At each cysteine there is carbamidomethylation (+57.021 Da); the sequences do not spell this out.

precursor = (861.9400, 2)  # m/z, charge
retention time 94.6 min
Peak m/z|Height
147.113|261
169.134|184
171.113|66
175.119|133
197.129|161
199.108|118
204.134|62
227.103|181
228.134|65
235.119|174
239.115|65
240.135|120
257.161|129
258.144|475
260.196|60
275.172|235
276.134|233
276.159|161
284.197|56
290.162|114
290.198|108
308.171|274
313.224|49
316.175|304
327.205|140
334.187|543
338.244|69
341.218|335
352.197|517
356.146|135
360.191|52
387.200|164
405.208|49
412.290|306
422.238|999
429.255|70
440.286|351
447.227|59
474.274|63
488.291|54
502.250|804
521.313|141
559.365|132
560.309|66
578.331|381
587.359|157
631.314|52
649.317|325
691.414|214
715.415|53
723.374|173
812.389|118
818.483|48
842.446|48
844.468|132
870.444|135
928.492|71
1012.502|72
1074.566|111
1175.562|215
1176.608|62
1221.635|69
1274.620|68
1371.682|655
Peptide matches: {"ITHPVYSLYFPEEK": 0.99}
Mods: none; Chemical formula: C83H119N17O23; Calculated monoisotopic mass: 1721.8665 Da; Cleavages seen: 9 of 13; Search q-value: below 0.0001; Protein's organism: Homo sapiens; Order taken from the database: I1-H3, S7-L8, P11-E12
Fragment assignments:
147.113  y(1)
197.129  b(2)-H2O
258.144  y(2)-H2O
276.159  y(2)
334.187  b(3)-H2O
352.197  b(3)
356.146  int(PEE)
360.191  int(PVY)
447.227  int(PVYS)
502.250  y(4)
560.309  int(PVYSL)
631.314  y(5)-H2O
649.317  y(5)
723.374  int(PVYSLY)
812.389  y(6)
1012.502  y(8)
1074.566  b(9)
1175.562  y(9)
1221.635  b(10)
1274.620  y(10)
1371.682  y(11)

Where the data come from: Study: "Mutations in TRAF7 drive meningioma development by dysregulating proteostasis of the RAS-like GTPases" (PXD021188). The sample originates from Homo sapiens. Recorded for this sample: material: primary meningeal cells; extract: tryptic digest, total proteome. The protease here was trypsin. The experiment used Q Exactive HF as its mass spectrometer.